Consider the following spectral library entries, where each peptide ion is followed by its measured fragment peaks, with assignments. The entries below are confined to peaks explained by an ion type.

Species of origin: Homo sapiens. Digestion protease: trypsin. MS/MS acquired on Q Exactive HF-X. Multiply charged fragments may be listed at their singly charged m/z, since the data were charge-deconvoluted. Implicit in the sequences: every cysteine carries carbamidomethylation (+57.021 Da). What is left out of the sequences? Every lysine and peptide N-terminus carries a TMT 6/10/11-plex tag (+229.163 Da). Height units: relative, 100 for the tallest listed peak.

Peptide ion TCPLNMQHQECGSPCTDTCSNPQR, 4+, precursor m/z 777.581
(175.119, 57) <y1>
(230.170, 62) <whole tag>
(383.204, 24) <y3-NH3>
(400.230, 57) <y3>
(491.249, 44) <b2>
(601.305, 56) <y5>
(761.336, 51) <y6>
(815.428, 28) <b5>
(862.383, 56) <y7>
(977.411, 34) <y8>
(1074.527, 56) <b7>
(1078.459, 44) <y9>
(1211.585, 39) <b8>
(1339.645, 55) <b9>
(1468.687, 58) <b10>
(1744.776, 33) <a13>
(1754.758, 100) <b13-H2O>
(1772.769, 53) <b13>
Reliability: 99%

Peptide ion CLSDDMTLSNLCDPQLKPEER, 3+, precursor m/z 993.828
(101.071, 2) <imm. Q>
(104.053, 2) <imm. M>
(175.119, 9) <y1>
(226.119, 3) <internal-PQ>
(230.170, 24) <whole tag>
(304.161, 10) <y2>
(362.206, 2) <a1>
(390.200, 7) <b1>
(503.285, 3) <b2>
(530.257, 12) <y4>
(590.318, 2) <b3>
(696.460, 5) <internal-PQLK>
(705.344, 6) <b4>
(820.370, 16) <b5>
(887.516, 4) <y5>
(922.555, 2) <internal-PQLKPE>
(951.411, 5) <b6>
(1034.449, 7) <b7-H2O>
(1052.459, 11) <b7>
(1147.531, 3) <b8-H2O>
(1165.543, 3) <b8>
(1208.687, 3) <y8-NH3>
(1225.710, 100) <y8>
(1340.736, 2) <y9>
(1366.623, 2) <b10>
(1500.766, 3) <y10>
(1754.758, 8) <b13>
(1814.928, 2) <y13>
(2979.463, 32) <parent>
Reliability: 99%

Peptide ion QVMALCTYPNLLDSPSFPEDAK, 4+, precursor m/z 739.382
(120.081, 19) <imm. F>
(136.076, 100) <imm. Y>
(230.170, 18) <whole tag>
(325.187, 11) <internal-PNL>
(332.160, 7) <internal-PSF>
(358.229, 4) <b1>
(376.275, 15) <y1>
(447.313, 17) <y2>
(457.297, 6) <b2>
(562.340, 13) <y3>
(588.337, 8) <b3>
(659.375, 28) <b4>
(691.383, 9) <y4>
(772.458, 15) <b5>
(788.435, 40) <y5>
(932.487, 5) <b6>
(1015.526, 7) <b7-H2O>
(1033.537, 6) <b7>
(1178.591, 4) <b8-H2O>
Reliability: 99%

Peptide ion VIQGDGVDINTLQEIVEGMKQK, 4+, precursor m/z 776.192
(230.170, 100) <whole tag>
(376.275, 67) <y1>
(442.323, 22) <b2>
(570.382, 30) <b3>
(742.430, 24) <b5>
(799.450, 37) <b6>
(898.520, 19) <b7>
(1013.546, 80) <b8>
(1049.655, 58) <y5>
(1178.697, 41) <y6>
(1277.765, 64) <y7>
(1323.712, 21) <b11-H2O>
(1390.850, 52) <y8>
(1519.893, 54) <y9>
(1630.930, 26) <y10-NH3>
(1647.948, 73) <y10>
(1761.033, 20) <y11>
Reliability: 99%